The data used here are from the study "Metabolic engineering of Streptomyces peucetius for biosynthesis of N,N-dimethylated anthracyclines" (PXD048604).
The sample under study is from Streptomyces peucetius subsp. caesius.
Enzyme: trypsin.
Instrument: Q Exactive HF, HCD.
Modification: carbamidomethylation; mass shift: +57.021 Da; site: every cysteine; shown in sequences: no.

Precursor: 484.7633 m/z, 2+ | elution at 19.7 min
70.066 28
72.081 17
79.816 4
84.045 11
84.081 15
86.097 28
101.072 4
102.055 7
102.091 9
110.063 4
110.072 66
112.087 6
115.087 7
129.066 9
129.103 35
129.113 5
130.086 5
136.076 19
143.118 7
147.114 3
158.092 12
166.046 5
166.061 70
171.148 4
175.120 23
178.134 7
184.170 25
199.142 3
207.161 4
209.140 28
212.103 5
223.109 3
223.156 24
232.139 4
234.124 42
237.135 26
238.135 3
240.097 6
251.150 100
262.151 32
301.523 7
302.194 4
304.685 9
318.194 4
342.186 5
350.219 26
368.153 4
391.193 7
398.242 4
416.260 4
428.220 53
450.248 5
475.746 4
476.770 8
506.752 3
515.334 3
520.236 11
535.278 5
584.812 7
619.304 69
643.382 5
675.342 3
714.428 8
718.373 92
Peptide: IHVVEESR (0.99)
Mods: none | Chemical formula: C41H69N13O14 | Calculated mass: 967.5087 Da | Mass error: +3.5 ppm | Share of listed intensity explained: 61% | Bonds covered: 7 of 7 | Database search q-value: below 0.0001 | From protein: Diiron oxygenase (OGH68_04480, A0ABY6I1D8) | Protein positions: 197-204 | Species: Streptomyces peucetius | Measured neutral mass: 967.512 Da | Order not shown by the fragments: none
Matched peaks:
y1	175.120
y2	262.151
y3	391.193
y4	520.236
y5	619.304
y6	718.373
y7(2+)	428.220
b2	251.150
b3	350.219
y1-NH3	158.092
a2	223.156
VV-CO internal	171.148
VV internal	199.142
HV-CO internal	209.140
HV internal	237.135
immonium V	72.081
immonium E-H2O	84.045
immonium L/I	86.097
immonium E	102.055
immonium H	110.072
immonium R-NH3	112.087
immonium R	129.113